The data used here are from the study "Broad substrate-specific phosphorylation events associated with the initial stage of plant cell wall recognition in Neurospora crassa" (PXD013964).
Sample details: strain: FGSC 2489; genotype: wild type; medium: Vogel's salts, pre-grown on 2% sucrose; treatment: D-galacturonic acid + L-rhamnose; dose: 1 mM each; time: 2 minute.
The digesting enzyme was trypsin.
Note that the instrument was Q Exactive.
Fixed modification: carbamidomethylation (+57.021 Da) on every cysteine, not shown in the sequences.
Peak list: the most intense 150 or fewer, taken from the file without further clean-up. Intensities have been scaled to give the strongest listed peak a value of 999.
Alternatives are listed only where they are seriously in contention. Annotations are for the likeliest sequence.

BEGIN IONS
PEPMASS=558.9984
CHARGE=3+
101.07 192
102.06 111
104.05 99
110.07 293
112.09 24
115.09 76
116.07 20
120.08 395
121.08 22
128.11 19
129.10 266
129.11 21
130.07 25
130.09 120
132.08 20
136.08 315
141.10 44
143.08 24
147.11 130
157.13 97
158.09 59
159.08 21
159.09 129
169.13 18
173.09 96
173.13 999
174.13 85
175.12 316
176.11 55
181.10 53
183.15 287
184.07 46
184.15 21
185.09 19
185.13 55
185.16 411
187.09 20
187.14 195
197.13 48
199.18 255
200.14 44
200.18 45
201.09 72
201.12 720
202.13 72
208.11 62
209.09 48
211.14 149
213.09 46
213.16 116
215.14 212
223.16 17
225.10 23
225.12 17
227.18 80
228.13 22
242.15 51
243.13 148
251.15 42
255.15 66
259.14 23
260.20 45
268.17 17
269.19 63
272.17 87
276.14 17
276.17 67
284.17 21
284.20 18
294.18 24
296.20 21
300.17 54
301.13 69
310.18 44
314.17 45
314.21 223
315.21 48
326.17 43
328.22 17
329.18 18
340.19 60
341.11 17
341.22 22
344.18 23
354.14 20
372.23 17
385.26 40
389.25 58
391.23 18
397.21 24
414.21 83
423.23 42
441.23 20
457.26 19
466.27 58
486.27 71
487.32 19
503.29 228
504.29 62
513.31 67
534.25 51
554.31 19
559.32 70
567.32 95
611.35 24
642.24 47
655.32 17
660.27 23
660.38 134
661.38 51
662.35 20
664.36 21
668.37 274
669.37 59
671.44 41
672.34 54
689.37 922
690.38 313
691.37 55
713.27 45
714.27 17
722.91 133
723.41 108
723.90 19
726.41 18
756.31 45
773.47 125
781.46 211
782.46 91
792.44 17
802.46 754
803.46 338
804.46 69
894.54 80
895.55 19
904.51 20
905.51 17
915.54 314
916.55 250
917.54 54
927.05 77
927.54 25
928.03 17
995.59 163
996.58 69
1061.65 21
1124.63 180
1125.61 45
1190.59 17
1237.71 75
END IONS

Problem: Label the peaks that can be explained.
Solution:
| m/z | ion |
|---|---|
| 101.07 | imm. Q |
| 102.06 | imm. E |
| 112.09 | imm. R-17 |
| 129.11 | imm. R |
| 136.08 | imm. Y |
| 158.09 | y(1)-17 |
| 175.12 | y(1) |
| 185.16 | a(2) |
| 213.16 | b(2) |
| 284.17 | y(4)^2 |
| 326.17 | y(5)-17^2 |
| 328.22 | int TLL |
| 340.19 | int PLE |
| 341.22 | b(3) |
| 344.18 | int LET |
| 391.23 | y(6)^2 |
| 441.23 | int PLET |
| 457.26 | int LETL |
| 466.27 | y(3) |
| 554.31 | y(9)-17^2 |
| 567.32 | y(4) |
| 668.37 | y(5) |
| 669.37 | y(5) iso1 |
| 722.91 | y(12)-18^2 |
| 723.41 | y(12)-18^2 iso1 |
| 781.46 | b(7) |
| 782.46 | b(7) iso1 |
| 894.54 | b(8) |
| 895.55 | b(8) iso1 |
| 995.59 | y(8) |
| 1124.63 | y(9) |
| 1237.71 | y(10) |

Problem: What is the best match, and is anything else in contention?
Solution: VIQPLETLLTTYKR (99%)

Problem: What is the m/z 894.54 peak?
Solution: m/z 894.54 is identified as b(8), representing the first 8 residues (VIQPLETL), charge 1+.

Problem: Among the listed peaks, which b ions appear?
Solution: b2, b3, b7 and b8.

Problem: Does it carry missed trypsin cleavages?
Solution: 1 left uncut: after K13.

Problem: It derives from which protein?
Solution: H/ACA ribonucleoprotein complex subunit CBF5 (NCU01290, Q1K6T3), residues 258 to 271.